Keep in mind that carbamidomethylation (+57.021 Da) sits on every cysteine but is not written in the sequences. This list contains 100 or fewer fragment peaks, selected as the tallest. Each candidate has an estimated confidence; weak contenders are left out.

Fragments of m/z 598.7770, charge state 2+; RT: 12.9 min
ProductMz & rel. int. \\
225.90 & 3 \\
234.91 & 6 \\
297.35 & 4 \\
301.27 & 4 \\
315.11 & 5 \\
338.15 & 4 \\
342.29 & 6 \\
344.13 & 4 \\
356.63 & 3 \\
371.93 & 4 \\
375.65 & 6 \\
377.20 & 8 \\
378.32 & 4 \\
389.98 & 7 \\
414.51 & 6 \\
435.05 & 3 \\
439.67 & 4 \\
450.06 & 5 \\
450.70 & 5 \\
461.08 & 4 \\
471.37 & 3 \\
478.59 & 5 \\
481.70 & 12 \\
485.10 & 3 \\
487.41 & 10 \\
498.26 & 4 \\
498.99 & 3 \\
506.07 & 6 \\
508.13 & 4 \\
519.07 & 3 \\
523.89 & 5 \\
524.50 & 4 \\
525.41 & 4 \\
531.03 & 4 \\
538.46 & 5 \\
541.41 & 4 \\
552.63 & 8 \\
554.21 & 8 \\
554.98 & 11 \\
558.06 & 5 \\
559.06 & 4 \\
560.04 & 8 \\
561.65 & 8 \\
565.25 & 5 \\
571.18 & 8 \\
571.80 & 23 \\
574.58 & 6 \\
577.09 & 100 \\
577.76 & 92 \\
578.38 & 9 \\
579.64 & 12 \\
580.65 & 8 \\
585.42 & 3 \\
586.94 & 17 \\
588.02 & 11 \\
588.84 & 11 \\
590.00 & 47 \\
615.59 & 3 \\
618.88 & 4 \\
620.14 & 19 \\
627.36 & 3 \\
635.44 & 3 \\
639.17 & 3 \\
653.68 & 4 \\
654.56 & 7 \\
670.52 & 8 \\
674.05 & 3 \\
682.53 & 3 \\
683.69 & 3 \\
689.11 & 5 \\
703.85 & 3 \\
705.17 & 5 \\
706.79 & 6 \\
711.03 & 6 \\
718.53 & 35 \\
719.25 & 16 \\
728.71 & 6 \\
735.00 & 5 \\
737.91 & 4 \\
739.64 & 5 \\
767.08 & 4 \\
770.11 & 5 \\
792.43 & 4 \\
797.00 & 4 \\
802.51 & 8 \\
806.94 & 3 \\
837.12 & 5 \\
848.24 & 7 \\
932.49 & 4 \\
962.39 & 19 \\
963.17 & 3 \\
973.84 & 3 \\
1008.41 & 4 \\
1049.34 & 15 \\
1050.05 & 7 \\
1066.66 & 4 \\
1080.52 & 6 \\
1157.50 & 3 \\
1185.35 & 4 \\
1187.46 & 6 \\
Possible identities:
  FSNEVNEETK (very high)
Modified residues: none | Precursor error: +3.1 ppm | Cleavages seen: 7 of 9 | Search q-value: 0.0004 | Source protein: Peptide/nickel transport system permease protein (C8U37_12621, A0A2T5IAF1) | Location: 30-39 | Neutral mass: 1195.539 Da
Interpreted peaks: 577.09 b5 | 590.00 parent-18^2+ | 962.39 y8 | 620.14 y5 | 719.25 y6 | 1049.34 y9 | 481.70 y8^2+ | 560.04 b5-17 | 377.20 y3 | 848.24 y7 | 234.91 b2 | 506.07 y4 | 450.06 a4 | 461.08 b4-17

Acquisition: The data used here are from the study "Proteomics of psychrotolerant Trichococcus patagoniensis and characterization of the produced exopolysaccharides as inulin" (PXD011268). The sample was prepared from Trichococcus patagoniensis. Recorded for this sample: strain: DSM 18806T; material: cells; treatment: growth at 30 °C; extract: French press lysate, in-gel tryptic digest; fraction: gel slice c. Proteolysis: trypsin. The fragmentation method was CID, and the measurements were made on LTQ Orbitrap. MS2 resolution: low (0.5 m/z tolerance).